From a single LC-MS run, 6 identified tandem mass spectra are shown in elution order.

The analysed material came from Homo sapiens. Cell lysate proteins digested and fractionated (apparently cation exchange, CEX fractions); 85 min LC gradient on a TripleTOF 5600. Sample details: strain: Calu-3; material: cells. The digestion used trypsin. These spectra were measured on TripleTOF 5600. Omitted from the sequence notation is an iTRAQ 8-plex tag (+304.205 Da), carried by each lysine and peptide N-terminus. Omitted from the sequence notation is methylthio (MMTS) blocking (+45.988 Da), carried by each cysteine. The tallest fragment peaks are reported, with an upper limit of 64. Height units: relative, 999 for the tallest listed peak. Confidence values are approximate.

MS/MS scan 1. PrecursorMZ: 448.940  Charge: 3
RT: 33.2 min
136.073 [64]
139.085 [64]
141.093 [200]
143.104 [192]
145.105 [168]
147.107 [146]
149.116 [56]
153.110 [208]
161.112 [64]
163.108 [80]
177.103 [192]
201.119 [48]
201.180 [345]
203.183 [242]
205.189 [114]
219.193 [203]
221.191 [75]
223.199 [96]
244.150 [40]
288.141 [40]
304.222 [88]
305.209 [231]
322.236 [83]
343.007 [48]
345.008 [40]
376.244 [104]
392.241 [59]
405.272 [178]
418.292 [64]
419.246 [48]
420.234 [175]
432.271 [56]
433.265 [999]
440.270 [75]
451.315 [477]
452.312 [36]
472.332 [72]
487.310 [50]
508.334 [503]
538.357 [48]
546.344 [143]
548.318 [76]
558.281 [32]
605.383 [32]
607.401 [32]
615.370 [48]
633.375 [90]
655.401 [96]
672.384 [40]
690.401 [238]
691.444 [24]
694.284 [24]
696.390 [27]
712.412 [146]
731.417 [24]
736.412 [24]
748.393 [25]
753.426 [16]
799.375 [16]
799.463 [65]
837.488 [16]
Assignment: QISGFGK [99%]
Modified residues: only the fixed ones; Monoisotopic mass: 1343.8023 Da; Species: Homo sapiens; Measured neutral mass: 1343.798 Da
What each peak is: 305.21: intact tag | 405.27: a1 | 433.27: b1 | 451.32: y1 | 508.33: y2 | 546.34: b2 | 605.38: a3 | 615.37: b3-H2O | 633.38: b3 | 655.40: y3 | 672.38: b4-H2O | 690.40: b4 | 712.41: y4 | 799.46: y5 | 837.49: b5

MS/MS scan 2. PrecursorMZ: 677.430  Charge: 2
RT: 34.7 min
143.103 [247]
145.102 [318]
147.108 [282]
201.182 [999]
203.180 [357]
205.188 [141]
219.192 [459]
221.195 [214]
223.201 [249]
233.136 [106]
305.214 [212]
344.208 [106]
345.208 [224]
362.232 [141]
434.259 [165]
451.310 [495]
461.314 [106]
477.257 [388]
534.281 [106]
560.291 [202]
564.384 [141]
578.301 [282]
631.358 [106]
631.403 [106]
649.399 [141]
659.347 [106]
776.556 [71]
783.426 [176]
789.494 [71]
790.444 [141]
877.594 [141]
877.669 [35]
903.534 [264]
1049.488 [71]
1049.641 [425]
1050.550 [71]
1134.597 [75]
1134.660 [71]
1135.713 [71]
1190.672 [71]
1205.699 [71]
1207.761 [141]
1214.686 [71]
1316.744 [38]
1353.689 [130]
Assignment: GDTVLLK [85%]
Modified residues: only the fixed ones; Monoisotopic mass: 1352.8489 Da; Measured neutral mass: 1352.845 Da
What each peak is: 362.23: b1 | 451.31: y1 | 477.26: b2 | 560.29: b3-H2O | 578.30: b3 | 659.35: b4-H2O | 776.56: y4 | 790.44: b5 | 877.59: y5 | 903.53: b6

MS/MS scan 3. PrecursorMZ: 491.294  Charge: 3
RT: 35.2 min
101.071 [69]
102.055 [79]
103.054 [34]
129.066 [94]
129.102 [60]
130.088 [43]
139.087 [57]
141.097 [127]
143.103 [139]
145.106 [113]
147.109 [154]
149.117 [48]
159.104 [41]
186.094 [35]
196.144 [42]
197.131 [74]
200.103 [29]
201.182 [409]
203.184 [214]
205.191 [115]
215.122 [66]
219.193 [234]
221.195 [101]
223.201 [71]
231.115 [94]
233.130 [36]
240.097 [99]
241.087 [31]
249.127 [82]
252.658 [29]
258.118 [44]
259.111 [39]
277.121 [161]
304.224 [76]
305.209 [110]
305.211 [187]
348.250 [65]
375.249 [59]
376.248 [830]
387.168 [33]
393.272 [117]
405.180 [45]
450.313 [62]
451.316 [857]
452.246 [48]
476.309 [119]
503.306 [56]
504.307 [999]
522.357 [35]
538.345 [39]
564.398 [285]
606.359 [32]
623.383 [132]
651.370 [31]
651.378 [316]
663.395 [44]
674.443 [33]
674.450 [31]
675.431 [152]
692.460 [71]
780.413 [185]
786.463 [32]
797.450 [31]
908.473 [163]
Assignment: AQFEQLK [99%]
Modified residues: only the fixed ones; Monoisotopic mass: 1470.8656 Da; Species: Homo sapiens; Measured neutral mass: 1470.860 Da
What each peak is: 101.07: imm(Q) | 102.06: imm(E) | 305.21: intact tag | 348.25: a1 | 376.25: b1 | 451.32: y1 | 476.31: a2 | 504.31: b2 | 564.40: y2 | 623.38: a3 | 651.38: b3 | 674.45: y3-H2O | 675.43: y3-NH3 | 692.46: y3 | 780.41: b4 | 908.47: b5

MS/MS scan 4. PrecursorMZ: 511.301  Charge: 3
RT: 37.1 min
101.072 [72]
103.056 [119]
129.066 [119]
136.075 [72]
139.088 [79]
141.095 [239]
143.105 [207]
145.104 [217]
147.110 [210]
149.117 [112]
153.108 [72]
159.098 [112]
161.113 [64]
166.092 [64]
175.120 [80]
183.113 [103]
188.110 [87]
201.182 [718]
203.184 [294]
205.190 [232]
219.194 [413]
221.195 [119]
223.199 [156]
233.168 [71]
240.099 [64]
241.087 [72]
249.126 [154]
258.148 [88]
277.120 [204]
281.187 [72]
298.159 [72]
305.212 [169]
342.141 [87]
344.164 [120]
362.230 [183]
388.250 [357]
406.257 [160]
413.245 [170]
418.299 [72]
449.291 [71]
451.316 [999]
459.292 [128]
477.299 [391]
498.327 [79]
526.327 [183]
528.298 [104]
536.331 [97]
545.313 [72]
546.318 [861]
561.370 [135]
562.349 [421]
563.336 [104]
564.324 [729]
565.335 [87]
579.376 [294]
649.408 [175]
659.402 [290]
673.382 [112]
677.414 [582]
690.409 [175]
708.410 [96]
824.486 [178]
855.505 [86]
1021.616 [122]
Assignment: TASLFEQK [99%]
Modified residues: only the fixed ones; Monoisotopic mass: 1530.8867 Da; Species: Homo sapiens; Measured neutral mass: 1530.881 Da
What each peak is: 101.07: imm(Q) | 277.12: FE internal | 305.21: intact tag | 406.26: b1 | 451.32: y1 | 459.29: b2-H2O | 477.30: b2 | 528.30: y6++ | 536.33: a3 | 546.32: b3-H2O | 562.35: y2-NH3 | 564.32: b3 | 579.38: y2 | 659.40: b4-H2O | 677.41: b4 | 690.41: y3-H2O | 708.41: y3 | 824.49: b5 | 855.51: y4

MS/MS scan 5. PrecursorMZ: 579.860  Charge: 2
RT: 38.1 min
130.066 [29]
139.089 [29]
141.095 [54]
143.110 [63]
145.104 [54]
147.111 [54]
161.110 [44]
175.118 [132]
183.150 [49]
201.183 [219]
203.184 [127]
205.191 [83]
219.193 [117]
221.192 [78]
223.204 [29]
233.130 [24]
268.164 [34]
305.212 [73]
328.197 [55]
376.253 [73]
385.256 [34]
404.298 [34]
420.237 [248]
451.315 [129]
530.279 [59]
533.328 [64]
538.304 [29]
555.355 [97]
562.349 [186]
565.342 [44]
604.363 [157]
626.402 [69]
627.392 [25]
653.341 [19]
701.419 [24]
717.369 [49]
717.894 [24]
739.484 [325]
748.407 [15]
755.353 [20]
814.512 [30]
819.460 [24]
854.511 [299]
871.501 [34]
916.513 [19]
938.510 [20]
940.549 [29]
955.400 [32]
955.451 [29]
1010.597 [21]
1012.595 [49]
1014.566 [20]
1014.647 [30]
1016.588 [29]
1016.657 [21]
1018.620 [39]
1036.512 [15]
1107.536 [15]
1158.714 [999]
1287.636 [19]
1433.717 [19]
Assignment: DLAPIGIR [99%]
Modified residues: only the fixed ones; Monoisotopic mass: 1157.7075 Da; Species: Homo sapiens; Measured neutral mass: 1157.705 Da
What each peak is: 175.12: y1 | 268.16: PIG internal | 305.21: intact tag | 328.20: y3-NH3 | 420.24: b1 | 533.33: b2 | 555.36: y5 | 604.36: b3 | 626.40: y6 | 701.42: b4 | 739.48: y7 | 814.51: b5 | 1158.71: precursor

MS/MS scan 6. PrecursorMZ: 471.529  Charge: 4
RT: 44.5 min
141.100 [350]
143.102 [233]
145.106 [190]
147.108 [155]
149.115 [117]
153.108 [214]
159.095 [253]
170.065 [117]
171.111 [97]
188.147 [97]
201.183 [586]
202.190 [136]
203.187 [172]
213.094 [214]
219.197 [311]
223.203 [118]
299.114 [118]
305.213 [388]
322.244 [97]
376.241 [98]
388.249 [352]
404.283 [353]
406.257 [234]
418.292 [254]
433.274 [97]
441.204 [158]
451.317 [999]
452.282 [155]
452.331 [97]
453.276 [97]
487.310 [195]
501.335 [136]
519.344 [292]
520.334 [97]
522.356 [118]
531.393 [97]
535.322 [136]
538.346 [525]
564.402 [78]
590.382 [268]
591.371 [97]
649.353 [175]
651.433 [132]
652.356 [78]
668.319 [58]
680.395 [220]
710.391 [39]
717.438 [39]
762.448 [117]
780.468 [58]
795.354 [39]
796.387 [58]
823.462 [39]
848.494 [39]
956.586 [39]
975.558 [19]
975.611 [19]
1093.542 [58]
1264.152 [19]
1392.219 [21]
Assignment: TLAPTWEELSK [90%]
Modified residues: only the fixed ones; Monoisotopic mass: 1882.0661 Da; Species: Homo sapiens; Measured neutral mass: 1882.087 Da
What each peak is: 305.21: intact tag | 406.26: b1 | 451.32: y1 | 501.34: b2-H2O | 519.34: b2 | 520.33: y2-H2O | 538.35: y2 | 590.38: b3 | 651.43: y3 | 780.47: y4